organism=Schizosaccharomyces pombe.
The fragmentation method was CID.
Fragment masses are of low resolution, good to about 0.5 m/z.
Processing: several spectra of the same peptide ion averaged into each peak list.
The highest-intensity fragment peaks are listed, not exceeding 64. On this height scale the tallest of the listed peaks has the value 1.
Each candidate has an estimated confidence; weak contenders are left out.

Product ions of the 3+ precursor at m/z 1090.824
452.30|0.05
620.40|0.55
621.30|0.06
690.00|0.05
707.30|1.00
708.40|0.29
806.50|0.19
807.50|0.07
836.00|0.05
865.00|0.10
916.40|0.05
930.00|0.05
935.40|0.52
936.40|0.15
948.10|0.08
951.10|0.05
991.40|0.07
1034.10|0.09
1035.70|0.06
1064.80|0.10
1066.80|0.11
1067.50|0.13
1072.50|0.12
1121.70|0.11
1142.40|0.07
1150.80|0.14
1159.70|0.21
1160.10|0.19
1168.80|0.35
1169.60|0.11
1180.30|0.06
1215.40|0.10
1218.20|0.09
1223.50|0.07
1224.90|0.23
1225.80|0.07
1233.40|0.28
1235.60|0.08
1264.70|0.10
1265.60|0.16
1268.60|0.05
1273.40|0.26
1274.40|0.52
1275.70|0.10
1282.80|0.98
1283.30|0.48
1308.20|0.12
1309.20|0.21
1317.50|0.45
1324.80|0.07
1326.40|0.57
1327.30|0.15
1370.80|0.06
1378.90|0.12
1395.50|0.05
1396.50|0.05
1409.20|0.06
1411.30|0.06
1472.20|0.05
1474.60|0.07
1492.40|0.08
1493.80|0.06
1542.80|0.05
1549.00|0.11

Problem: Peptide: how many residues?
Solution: The peptide has 27 residues.

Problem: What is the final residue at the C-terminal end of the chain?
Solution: Arginine, i.e. R.

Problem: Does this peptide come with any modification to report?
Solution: The answer is yes: carbamidomethylation on C16.

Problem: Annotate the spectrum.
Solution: 452.30 is y3 | 620.40 is y5 | 621.30 is y5 iso1 | 707.30 is y6 | 708.40 is y6 iso1 | 806.50 is y7 | 807.50 is y7 iso1 | 836.00 is y14++ | 865.00 is b14++ | 935.40 is y8 | 936.40 is y8 iso1 | 1066.80 is y18++ or b17-H2O++ | 1121.70 is y10 | 1159.70 is b19-H2O++ | 1168.80 is b19++ | 1233.40 is b20++ | 1235.60 is y11 | 1282.80 is b21++ | 1317.50 is b22-H2O++ or b22-NH3++ | 1324.80 is b11 | 1326.40 is b22++ | 1378.90 is y23++ | 1395.50 is y12 | 1396.50 is y12 iso1 | 1542.80 is y13 | 1549.00 is b26++

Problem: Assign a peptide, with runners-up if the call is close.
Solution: TYIHPSYNYGQFEQFC(cam)NSVEVSPAYNR
Certainty: very high, 99%
Other candidates: none in contention

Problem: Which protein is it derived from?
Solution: Serine/threonine-protein kinase sck2 (sck2, Q10364), residues 215 to 241.

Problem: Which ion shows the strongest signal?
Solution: m/z 707.30 represents y6, namely the last 6 residues (SPAYNR), charge 1+.